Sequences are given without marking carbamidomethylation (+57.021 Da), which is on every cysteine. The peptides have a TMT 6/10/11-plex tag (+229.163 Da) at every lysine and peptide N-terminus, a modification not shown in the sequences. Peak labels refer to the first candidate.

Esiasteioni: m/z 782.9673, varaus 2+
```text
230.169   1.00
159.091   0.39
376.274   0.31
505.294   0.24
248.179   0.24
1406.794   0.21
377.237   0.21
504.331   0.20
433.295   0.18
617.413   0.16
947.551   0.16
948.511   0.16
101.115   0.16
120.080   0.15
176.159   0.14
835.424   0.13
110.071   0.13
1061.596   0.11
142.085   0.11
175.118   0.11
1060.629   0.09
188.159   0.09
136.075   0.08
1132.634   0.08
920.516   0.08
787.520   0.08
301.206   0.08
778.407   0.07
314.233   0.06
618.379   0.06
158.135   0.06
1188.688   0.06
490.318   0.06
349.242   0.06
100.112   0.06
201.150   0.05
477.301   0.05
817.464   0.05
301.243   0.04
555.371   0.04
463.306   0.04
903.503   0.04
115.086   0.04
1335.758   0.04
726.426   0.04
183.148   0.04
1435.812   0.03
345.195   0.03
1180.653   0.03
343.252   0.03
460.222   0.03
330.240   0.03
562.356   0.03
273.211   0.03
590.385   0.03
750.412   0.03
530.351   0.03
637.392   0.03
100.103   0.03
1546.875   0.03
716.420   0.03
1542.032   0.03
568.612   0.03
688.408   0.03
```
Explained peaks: 230.169 whole tag, 376.274 y1, 505.294 b2, 377.237 b1, 504.331 y3, 433.295 y2, 617.413 y4, 947.551 y7, 948.511 b6, 120.080 imm F, 835.424 b5, 1061.596 b7, 1060.629 y8, 1132.634 b8, 920.516 a6, 787.520 y6, 778.407 b4, 618.379 b3, 1188.688 y9, 349.242 a1, 477.301 a2, 590.385 a3, 750.412 a4
Rank 1: FQLCGIIAGK (confidence 0.99)
PTMs: only the fixed ones | Molecular formula: C66[13C]8H123N15[15N]2O17S | Theoretical neutral mass: 1563.9213 Da | Intensity explained: 56% | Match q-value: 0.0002 | From protein: TOG domain-containing protein (NEMVEDRAFT_v1g183698, A7RZB8) | Organism: Nematostella vectensis | Order not shown by the fragments: none

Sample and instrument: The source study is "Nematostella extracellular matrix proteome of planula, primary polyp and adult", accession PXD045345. The sample comes from Nematostella vectensis. Conditions of this sample: material: decellularized mesoglea (extracellular matrix). Proteins were proteolysed with trypsin. Measured on Q Exactive.